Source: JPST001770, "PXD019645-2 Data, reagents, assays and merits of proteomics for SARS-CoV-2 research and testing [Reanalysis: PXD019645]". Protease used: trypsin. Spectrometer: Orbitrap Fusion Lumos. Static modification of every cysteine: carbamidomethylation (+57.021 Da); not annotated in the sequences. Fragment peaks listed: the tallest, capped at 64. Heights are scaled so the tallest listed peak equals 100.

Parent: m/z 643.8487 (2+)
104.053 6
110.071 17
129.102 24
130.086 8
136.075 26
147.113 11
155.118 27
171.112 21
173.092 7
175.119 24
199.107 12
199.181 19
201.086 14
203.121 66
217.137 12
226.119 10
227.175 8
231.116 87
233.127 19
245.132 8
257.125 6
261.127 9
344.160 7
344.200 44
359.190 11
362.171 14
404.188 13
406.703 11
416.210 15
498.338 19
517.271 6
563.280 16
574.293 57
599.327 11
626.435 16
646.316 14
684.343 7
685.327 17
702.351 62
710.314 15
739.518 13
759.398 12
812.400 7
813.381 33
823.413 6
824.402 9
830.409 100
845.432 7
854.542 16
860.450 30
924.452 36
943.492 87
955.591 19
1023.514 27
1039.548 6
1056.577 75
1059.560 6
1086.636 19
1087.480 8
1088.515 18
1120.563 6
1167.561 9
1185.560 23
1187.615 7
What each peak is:
y1: 175.119
y3: 404.188
y4: 517.271
y5: 574.293
y6: 702.351
y7: 830.409
y8: 943.492
y9: 1056.577
y10: 1187.615
b2: 231.116
b3: 344.200
y6-H2O: 684.343
y6-NH3: 685.327
y7-H2O: 812.400
y7-NH3: 813.381
y7-H2O(2+): 406.703
y9-NH3: 1039.548
a2: 203.121
int. GL: 171.112
int. LL-CO: 199.181
int. ML-CO: 217.137
int. LL: 227.175
int. ML: 245.132
int. QQ: 257.125
M immonium: 104.053
Top candidate: VMLLQQGLNDR
Match confidence: confident, 99%
Mods: none
Chemical formula: C54H95N17O17S
Precursor error: +1.2 ppm
Matched intensity: 57%
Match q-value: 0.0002
Order taken from the database: N9-D10